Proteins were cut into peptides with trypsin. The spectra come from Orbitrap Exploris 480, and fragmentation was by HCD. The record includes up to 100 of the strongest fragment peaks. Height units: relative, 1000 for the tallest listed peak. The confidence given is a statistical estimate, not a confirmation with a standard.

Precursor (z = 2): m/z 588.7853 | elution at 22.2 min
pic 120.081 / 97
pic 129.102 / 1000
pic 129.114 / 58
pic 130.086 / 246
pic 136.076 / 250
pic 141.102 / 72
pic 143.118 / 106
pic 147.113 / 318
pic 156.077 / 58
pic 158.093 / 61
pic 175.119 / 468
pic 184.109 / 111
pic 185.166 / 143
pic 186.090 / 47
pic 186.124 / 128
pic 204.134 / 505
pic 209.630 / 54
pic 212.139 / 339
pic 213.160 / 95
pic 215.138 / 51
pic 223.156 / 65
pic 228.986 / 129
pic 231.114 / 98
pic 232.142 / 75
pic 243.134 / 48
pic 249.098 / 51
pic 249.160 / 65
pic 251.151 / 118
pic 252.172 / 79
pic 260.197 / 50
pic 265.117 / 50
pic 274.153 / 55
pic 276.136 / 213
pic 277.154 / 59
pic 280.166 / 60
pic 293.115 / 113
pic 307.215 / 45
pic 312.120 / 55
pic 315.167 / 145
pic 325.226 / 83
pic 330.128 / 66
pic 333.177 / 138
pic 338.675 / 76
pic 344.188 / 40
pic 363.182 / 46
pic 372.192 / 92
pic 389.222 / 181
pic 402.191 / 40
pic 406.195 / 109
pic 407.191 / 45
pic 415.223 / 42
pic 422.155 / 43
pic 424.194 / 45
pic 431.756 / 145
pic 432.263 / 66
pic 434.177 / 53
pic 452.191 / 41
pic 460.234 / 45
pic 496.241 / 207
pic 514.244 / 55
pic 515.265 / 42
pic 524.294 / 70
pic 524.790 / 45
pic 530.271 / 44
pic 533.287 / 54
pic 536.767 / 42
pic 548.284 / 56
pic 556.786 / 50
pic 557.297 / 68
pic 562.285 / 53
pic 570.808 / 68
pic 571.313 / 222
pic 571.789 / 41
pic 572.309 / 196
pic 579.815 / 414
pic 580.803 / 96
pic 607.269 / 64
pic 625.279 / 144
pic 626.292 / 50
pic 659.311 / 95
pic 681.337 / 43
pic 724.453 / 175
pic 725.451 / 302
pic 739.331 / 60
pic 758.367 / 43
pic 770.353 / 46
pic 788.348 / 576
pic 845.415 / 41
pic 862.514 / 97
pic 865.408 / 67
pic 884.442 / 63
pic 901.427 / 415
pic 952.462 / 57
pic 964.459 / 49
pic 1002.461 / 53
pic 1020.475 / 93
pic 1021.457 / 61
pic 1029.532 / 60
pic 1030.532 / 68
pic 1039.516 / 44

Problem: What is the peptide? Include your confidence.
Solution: M(ox)KLYEYEGK (0.99)

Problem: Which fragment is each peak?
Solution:
y1 147.11
y2 204.13
y3 333.18
y4 496.24
y5 625.28
y6 788.35
y7 901.43
y8 1029.53
y8++ 515.27
b2 276.14
b3 389.22
b5 681.34
y1-H2O 129.10
y1-NH3 130.09
y2-H2O 186.12
y3-H2O 315.17
y5-H2O 607.27
b2-CH4SO 212.14
b3-CH4SO 325.23
b3-NH3 372.19
precursor-CH4SO++ 556.79
int LYE 406.20
int EYE 422.16
imm. Y 136.08
y8 isotope 1030.53

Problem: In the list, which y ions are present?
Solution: y1, y2, y3, y4, y5, y6, y7 and y8.